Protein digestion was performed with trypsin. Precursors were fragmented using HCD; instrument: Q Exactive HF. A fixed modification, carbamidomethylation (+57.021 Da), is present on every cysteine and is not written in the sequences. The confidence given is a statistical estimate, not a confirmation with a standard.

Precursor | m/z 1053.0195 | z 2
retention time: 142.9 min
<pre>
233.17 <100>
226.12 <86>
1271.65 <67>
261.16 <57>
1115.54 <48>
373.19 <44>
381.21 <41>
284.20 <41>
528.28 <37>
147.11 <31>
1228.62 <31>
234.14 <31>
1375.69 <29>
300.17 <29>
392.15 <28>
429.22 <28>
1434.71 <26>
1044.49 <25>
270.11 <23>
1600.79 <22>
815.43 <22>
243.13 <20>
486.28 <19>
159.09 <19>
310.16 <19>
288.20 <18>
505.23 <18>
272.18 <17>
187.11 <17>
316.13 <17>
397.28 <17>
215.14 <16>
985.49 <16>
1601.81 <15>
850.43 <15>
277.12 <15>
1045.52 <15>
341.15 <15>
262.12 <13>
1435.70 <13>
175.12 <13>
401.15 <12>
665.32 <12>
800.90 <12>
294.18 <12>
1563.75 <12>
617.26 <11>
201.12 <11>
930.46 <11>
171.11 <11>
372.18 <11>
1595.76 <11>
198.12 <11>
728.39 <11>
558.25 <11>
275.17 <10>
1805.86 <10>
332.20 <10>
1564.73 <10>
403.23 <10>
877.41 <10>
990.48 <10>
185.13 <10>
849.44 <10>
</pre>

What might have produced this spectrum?
  LFEDPQFLANDSSLFFSK | very high, 99%

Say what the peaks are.
147.11 -> y1; 233.17 -> a2; 234.14 -> y2; 261.16 -> b2; 332.20 -> internal FLA; 341.15 -> internal DPQ; 373.19 -> internal PQF; 381.21 -> y3; 392.15 -> internal FED; 505.23 -> b4; 528.28 -> y4; 728.39 -> y6; 800.90 -> y14^2+; 815.43 -> y7; 877.41 -> b7; 930.46 -> y8; 990.48 -> b8; 1044.49 -> y9; 1115.54 -> y10; 1228.62 -> y11; 1375.69 -> y12

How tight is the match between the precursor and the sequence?
Expected m/z 1053.0149; deviation +4.3 ppm.

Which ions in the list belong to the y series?
y1, y2, y3, y4, y6, y7, y8, y9, y10, y11, y12 and y14.

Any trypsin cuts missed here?
Missed sites: 0.

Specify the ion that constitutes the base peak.
The ion a2 gives the peak at m/z 233.17; it corresponds to the first 2 residues (LF), charge 1+, minus CO.